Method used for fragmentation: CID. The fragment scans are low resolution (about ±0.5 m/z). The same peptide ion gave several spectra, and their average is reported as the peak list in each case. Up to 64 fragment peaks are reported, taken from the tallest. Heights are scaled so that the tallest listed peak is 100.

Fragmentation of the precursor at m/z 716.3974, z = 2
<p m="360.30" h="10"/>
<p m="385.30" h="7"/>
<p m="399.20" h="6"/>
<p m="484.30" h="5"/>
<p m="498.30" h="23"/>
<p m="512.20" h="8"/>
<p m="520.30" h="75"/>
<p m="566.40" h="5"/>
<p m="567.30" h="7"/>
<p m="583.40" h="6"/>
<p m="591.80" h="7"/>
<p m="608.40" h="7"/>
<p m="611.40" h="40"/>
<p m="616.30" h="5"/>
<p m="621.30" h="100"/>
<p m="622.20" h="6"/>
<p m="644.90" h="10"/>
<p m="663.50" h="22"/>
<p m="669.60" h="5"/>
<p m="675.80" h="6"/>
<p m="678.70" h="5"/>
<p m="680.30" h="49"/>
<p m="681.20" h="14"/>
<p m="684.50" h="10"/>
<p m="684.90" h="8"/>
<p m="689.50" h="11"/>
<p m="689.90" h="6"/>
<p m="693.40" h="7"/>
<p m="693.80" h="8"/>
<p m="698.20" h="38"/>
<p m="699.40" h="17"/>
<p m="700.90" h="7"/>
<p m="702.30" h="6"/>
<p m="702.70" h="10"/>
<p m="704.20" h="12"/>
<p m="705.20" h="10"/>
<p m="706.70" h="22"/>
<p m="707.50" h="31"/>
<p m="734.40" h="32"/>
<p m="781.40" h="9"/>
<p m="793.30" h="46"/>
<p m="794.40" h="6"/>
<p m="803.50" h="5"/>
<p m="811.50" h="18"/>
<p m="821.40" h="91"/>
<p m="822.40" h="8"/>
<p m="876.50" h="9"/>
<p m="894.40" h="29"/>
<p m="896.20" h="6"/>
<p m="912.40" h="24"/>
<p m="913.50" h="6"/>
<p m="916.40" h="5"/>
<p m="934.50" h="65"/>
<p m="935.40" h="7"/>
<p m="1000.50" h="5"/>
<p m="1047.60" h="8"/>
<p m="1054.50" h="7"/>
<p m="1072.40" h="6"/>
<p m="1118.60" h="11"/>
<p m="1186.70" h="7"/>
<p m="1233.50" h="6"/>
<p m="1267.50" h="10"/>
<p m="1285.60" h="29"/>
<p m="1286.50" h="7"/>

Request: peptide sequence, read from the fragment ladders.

With m/z 716.3974 and charge 2+, the precursor has a neutral mass of 1430.780 Da.

Series: y; read from: C-terminus; start: water plus a proton (19.018):
y? 360.30: +341.28 = residues left unassigned
y? 520.30: +160.00 = perhaps C + G (order unknown)
y? 621.30: +101.00 = T
y? 734.40: +113.10 = L/I
y? 821.40: +87.00 = S
y? 934.50: +113.10 = L/I
y? 1047.60: +113.10 = L/I
y? 1118.60: +71.00 = A
y? 1233.50: +114.90 = D
Last y -> MH+ (whole peptide): 198.29 = perhaps P + T, or V + V (order unknown)

Stepping through the b ions from the N-terminus, beginning from a proton (1.007):
b? 385.30: +384.29 = residues left unassigned
b? 498.30: +113.00 = L/I
b? 611.40: +113.10 = L/I
b? 811.50: +200.10 = perhaps A + E, or C + P, or L/I + S, or T + V (order unknown)
b? 912.40: +100.90 = T
b? 1186.70: +274.30 = a gap consistent with H + H
b? 1285.60: +98.90 = V
From the last b ion up to MH+ less water: 128.18 = K/Q

Joining the ladders at b 1186.70 and y 360.30: 114.21 = N

Result: [198.29]DALLSLT[160.00]NV(K/Q), incomplete where a mass is shown. Read L as L or I.

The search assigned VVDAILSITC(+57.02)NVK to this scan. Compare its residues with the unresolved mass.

198.29 Da is VV, whose residues add up to 198.137.
160.00 Da is C(+57.02), whose residues add up to 160.031.
Its calculated mass is 1430.780 Da, and the precursor gives 1430.780.

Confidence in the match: firm, 99%
Peak identities: 360.30 [y3], 385.30 [b4], 498.30 [b5], 520.30 [y4], 583.40 [a6], 611.40 [b6], 621.30 [y5], 622.20 [y5 13C], 680.30 [b7-H2O], 681.20 [b7-H2O 13C], 707.50 [prec-H2O 2+], 734.40 [y6], 803.50 [y7-H2O], 811.50 [b8], 821.40 [y7], 822.40 [y7 13C], 912.40 [b9], 913.50 [b9 13C], 916.40 [y8-H2O], 934.50 [y8], 935.40 [y8 13C], 1047.60 [y9], 1054.50 [b10-H2O], 1118.60 [y10], 1186.70 [b11], 1233.50 [y11], 1285.60 [b12], 1286.50 [b12 13C]